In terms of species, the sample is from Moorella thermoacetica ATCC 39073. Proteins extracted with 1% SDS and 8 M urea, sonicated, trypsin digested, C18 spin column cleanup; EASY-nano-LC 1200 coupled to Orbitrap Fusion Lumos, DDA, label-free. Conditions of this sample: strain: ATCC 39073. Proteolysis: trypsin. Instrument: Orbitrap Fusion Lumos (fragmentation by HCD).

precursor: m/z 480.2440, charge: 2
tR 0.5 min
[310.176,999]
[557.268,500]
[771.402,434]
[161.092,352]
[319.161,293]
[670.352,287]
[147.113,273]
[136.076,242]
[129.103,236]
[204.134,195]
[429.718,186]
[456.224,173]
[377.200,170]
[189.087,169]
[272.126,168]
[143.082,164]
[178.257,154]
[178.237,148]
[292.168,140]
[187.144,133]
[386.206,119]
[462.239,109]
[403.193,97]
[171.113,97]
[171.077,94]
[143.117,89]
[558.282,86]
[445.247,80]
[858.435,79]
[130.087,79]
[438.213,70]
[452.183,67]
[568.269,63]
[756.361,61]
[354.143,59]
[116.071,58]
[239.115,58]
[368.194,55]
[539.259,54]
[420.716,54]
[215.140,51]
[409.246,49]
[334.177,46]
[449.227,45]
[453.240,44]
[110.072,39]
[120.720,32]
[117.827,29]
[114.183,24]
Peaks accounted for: {"H immonium": 110.072, "y1-H2O": 129.103, "y1-NH3": 130.087, "y1": 147.113, "a2": 161.092, "b2-H2O": 171.077, "int(TI-CO)": 187.144, "b2": 189.087, "y2": 204.134, "int(TI)": 215.140, "int(TH)": 239.115, "b3-H2O": 272.126, "y3": 319.161, "int(THD)": 354.143, "y7-H2O^2+": 377.200, "y7^2+": 386.206, "y8-H2O^2+": 420.716, "y8^2+": 429.718, "y4-H2O": 438.213, "y4": 456.224, "y5-H2O": 539.259, "y5": 557.268, "y6": 670.352, "b7": 756.361, "y7": 771.402, "y8": 858.435}
Ranking: {"TSTITHDGK": "99%"}
PTMs: none
Precursor mass error: +1.5 ppm
Bond coverage: 8 of 8
Precursor neutral mass: 958.473 Da
Order not fixed by the main ion series: none